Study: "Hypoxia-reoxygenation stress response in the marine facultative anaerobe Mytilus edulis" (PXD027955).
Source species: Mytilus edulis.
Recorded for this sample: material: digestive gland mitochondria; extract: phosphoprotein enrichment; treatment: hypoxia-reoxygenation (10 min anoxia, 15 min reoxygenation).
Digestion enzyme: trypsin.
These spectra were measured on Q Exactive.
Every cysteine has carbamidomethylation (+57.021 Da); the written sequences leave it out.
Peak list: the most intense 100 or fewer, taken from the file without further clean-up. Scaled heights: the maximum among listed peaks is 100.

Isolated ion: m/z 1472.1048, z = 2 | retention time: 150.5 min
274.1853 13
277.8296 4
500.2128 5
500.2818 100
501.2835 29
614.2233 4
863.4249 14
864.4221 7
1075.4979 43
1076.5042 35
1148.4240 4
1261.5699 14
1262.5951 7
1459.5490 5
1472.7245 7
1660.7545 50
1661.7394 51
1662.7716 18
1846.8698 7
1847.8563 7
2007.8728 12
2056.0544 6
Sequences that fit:
  DGNEYDGWCWPGSSAWPDFTDPEVR (0.90)
Modifications: only the fixed ones | Theoretical neutral mass: 2942.1878 Da | Explained intensity: 70% | Bonds covered: 7 of 24 | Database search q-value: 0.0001 | Protein: Glucosidase II subunit alpha (MEDL_10364, A0A8S3QER1) | Protein positions: 465-489 | Taxon: Mytilus edulis | Neutral mass: 2942.195 Da
Assignments:
- y2, 274.19
- y4, 500.28
- y4 iso1, 501.28
- y7, 863.42
- y7 iso1, 864.42
- y9, 1075.50
- y9 iso1, 1076.50
- y10, 1261.57
- y15, 1660.75
- y16, 1846.87